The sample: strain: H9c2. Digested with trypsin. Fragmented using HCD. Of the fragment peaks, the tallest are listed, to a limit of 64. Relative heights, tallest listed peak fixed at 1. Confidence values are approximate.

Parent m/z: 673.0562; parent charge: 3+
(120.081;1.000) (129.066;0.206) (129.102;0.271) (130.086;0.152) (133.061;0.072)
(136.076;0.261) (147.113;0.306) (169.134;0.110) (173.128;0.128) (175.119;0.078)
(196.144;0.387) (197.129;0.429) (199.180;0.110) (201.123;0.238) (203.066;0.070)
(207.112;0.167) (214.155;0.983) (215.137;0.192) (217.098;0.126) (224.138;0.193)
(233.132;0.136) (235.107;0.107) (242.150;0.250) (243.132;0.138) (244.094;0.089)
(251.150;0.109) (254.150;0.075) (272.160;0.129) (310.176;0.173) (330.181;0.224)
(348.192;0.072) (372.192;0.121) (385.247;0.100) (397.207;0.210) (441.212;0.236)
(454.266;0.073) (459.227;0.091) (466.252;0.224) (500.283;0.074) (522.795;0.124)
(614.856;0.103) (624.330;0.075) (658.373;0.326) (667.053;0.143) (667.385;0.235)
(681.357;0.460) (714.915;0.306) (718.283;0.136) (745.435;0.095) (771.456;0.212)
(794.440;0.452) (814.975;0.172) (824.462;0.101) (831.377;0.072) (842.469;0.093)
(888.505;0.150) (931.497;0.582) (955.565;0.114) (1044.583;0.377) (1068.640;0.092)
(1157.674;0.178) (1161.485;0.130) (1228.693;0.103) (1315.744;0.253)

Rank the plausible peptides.
1. QIFSLLSAILHLGNISYK (99%)

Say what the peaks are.
imm F (120.081), y1-18 (129.102), y1-17 (130.086), imm Y (136.076), y1 (147.113), int. SL-28 (173.128), int. SL (201.123), int. FS-28 (207.112), a2 (214.155), int. FS-18 (217.098), b2-18 (224.138), int. FS (235.107), b2 (242.150), int. LH (251.150), int. LSA-18 (254.150), int. LSA (272.160), y2 (310.176), int. IFS-18 (330.181), int. IFS (348.192), b3-17 (372.192), int. LLSA (385.247), y3 (397.207), b4-17 (459.227), y8(2+) (466.252), y9(2+) (522.795), y11(2+) (614.856), y5 (624.330), y12(2+) (658.373), parent-18(3+) (667.053), parent-17(3+) (667.385), y6 (681.357), y13(2+) (714.915), b14-18(2+) (745.435), y14(2+) (771.456), y7 (794.440), y15(2+) (814.975), b8-18 (842.469), y16(2+) (888.505), y8 (931.497), b9-18 (955.565), y9 (1044.583), b10-18 (1068.640), y10 (1157.674), y11 (1228.693), y12 (1315.744)